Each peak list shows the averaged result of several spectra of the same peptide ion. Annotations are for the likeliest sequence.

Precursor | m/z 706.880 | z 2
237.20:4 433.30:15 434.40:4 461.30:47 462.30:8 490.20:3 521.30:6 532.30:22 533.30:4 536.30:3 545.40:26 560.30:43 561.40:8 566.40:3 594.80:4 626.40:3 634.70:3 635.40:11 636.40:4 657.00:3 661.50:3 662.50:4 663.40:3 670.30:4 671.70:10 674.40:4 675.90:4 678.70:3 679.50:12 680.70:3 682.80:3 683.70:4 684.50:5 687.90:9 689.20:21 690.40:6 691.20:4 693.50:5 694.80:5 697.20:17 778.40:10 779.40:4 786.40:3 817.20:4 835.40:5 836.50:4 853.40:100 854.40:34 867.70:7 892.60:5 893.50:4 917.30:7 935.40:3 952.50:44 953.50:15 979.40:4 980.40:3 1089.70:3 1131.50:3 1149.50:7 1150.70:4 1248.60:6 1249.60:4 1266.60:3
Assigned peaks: 521.30 = y5, 635.40 = y6, 853.40 = y8, 952.50 = y9, 1089.70 = y10, 545.40 = y10++, 594.80 = y11++, 461.30 = b4, 560.30 = b5, 778.40 = b7, 892.60 = b8, 979.40 = b9, 1266.60 = b12, 835.40 = y8-H2O, 935.40 = y9-NH3, 1149.50 = b11-H2O, 1248.60 = b12-H2O, 433.30 = a4, 532.30 = a5, 462.30 = b4 isotope, 561.40 = b5 isotope, 636.40 = y6 isotope, 779.40 = b7 isotope, 854.40 = y8 isotope, 953.50 = y9 isotope, 980.40 = b9 isotope, 1150.70 = b11-H2O isotope
Best hit: Q(pyro)LVHVFANSSTVK
Estimated confidence: 0.99
Elemental formula: C64H101N17O19
Calculated monoisotopic mass: 1411.7460 Da
Matched intensity: 70%
Protein's organism: Schizosaccharomyces pombe
Order taken from the database: Q1-L2, F6-A7, S10-V12

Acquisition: The sample derives from Schizosaccharomyces pombe. Frag. method: CID. Fragment tolerance: 0.5 m/z.